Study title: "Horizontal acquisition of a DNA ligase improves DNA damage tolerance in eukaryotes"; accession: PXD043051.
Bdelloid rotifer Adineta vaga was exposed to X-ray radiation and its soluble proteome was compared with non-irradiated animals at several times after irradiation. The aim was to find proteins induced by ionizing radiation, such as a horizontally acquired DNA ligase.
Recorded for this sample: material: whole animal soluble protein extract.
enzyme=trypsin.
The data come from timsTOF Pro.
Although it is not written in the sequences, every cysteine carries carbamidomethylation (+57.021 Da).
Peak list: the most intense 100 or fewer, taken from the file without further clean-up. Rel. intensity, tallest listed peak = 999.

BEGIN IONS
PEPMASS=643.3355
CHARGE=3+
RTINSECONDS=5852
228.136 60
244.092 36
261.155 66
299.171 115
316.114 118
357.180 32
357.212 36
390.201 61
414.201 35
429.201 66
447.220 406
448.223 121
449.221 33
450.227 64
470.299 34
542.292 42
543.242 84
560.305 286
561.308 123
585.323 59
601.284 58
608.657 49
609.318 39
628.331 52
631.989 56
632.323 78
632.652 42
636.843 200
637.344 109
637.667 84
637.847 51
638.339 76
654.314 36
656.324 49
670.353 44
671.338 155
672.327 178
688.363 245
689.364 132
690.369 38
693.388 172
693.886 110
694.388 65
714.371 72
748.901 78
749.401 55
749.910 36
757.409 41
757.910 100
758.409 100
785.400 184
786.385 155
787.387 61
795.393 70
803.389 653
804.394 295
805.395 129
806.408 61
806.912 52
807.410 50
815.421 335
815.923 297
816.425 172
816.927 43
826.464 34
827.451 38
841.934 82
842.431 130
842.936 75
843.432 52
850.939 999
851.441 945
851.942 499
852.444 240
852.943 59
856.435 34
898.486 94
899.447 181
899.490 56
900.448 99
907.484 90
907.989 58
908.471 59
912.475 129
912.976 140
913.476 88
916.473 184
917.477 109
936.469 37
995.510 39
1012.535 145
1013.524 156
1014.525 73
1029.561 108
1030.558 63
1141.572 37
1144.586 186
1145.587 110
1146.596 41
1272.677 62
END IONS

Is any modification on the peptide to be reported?
No modifications to list.

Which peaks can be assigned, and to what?
261.155 -> y3 | 390.201 -> y4 | 447.220 -> y5 | 560.305 -> y6 | 688.363 -> y7 | 803.389 -> y8 | 916.473 -> y9 | 1029.561 -> y10 | 1144.586 -> y11 | 1272.677 -> y12 | 636.843 -> y12++ | 693.388 -> y13++ | 757.910 -> y14++ | 815.421 -> y15++ | 850.939 -> y16++ | 907.484 -> y17++ | 228.136 -> b2 | 299.171 -> b3 | 414.201 -> b4 | 543.242 -> b5 | 656.324 -> b6 | 899.447 -> b8 | 450.227 -> b8++ | 1012.535 -> b9 | 542.292 -> y6-H2O | 670.353 -> y7-H2O | 671.338 -> y7-NH3 | 628.331 -> y12-NH3++ | 748.901 -> y14-H2O++ | 841.934 -> y16-H2O++ | 842.431 -> y16-NH3++ | 898.486 -> y17-H2O++ | 995.510 -> b9-NH3 | 637.667 -> prec-NH3+++ | 244.092 -> DQ internal | 316.114 -> ADE internal | 357.180 -> IDQ internal | 357.212 -> IKD internal | 429.201 -> LADE internal | 470.299 -> IKDL internal | 448.223 -> y5 M+1 | 561.308 -> y6 M+1 | 637.344 -> y12++ M+1 | 637.847 -> y12++ M+2 | 689.364 -> y7 M+1 | 690.369 -> y7 M+2 | 693.886 -> y13++ M+1 | 694.388 -> y13++ M+2 | 749.401 -> y14-H2O++ M+1 | 758.409 -> y14++ M+1 | 804.394 -> y8 M+1 | 805.395 -> y8 M+2 | 815.923 -> y15++ M+1 | 816.425 -> y15++ M+2 | 816.927 -> y15++ M+3 | 842.936 -> y16-NH3++ M+1 | 843.432 -> y16-NH3++ M+2 | 851.441 -> y16++ M+1 | 851.942 -> y16++ M+2 | 852.444 -> y16++ M+3 | 900.448 -> b8 M+1 | 907.989 -> y17++ M+1 | 917.477 -> y9 M+1 | 1030.558 -> y10 M+1 | 1145.587 -> y11 M+1 | 1146.596 -> y11 M+2

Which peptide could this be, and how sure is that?
- NLADEIKDLIDQLGEGGK: 99%

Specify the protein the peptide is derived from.
Myosin heavy chain (EDS130_LOCUS17796, A0A814KYG7, Adineta ricciae), residues 1854 to 1871 (other genes whose proteins hold it: 14).